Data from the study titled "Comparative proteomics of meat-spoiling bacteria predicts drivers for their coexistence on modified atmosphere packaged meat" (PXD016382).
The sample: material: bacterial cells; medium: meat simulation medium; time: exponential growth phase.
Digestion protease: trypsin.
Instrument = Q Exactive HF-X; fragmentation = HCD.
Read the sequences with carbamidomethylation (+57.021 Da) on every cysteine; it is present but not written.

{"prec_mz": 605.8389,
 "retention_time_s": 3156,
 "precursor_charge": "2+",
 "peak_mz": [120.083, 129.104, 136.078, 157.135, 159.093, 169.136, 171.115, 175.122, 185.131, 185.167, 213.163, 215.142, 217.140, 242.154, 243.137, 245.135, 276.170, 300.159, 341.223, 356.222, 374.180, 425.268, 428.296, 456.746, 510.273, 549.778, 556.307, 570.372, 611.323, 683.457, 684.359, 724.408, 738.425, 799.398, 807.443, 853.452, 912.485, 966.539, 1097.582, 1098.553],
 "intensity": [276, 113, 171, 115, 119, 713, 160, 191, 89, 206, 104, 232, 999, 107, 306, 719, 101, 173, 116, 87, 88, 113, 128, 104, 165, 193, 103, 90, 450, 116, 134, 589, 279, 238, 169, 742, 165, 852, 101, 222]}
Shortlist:
* LMIELTTAYR (firm, 99%)
Modifications: none | Chemical formula: C54H91N13O16S | Share of listed intensity explained: 56% | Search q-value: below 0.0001 | Residues whose order the peaks leave open: T7-Y9
Matched peaks:
ion	m/z
immonium Y	136.08
y1	175.12
int. LT	215.14
a2	217.14
int. IE	243.14
b2	245.14
int. IEL	356.22
int. MIE	374.18
y4	510.27
y5	611.32
y6	724.41
y7	853.45
y8	966.54
y9	1097.58